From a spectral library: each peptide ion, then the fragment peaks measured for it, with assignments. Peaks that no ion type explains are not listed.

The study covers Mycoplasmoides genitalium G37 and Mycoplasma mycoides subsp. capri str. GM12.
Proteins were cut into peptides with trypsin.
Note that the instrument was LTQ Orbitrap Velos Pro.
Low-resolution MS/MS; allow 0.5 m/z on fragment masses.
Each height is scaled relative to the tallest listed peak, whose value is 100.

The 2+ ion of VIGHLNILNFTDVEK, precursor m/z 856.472
[1192.69,100] [y10] | [1500.03,92] [y13] | [965.60,76] [y8] | [1305.86,58] [y11] | [1442.85,39] [y12] | [1337.86,38] [b12] | [1612.85,37] [y14] | [747.51,37] [b7] | [1078.60,33] [y9] | [520.34,25] [b5]
[1565.95,23] [b14] | [1436.95,20] [b13]
Conf.: very high